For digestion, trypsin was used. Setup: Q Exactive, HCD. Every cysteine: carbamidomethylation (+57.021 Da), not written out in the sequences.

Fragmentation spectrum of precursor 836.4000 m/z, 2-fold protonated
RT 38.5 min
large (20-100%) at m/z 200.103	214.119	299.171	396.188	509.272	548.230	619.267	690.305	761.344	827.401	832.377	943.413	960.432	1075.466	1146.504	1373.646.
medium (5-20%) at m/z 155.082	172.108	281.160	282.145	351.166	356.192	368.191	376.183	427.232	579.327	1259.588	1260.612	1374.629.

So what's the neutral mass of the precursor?
1670.785 Da, which is the difference m/z − 1.00728 multiplied by 2.

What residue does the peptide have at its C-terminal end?
Lysine [K].

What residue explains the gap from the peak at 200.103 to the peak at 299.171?
Peak-to-peak difference 99.068; matches valine (V), residue mass 99.068.

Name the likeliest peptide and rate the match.
QAVNLADQAAAAGDNDK [high, 99%]

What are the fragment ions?
a2 at 172.108, b2 at 200.103, VN internal at 214.119, b3-18 at 281.160, b3-17 at 282.145, b3 at 299.171, y3 at 376.183, b4-17 at 396.188, b5-17 at 509.272, y5 at 548.230, b6-18 at 579.327, y6 at 619.267, y7 at 690.305, y8 at 761.344, p-18^2+ at 827.401, y9 at 832.377, y10-17 at 943.413, y10 at 960.432, y11 at 1075.466, y12 at 1146.504, y13 at 1259.588

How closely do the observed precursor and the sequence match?
The m/z should be 836.4003 in theory, so the error is -0.3 ppm.

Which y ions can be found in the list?
y3, y5, y6, y7, y8, y9, y10, y11, y12 and y13.

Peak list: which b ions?
b2 and b3.

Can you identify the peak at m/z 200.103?
Peak at m/z 200.103, assigned b2: the first 2 residues (QA), charge 1+.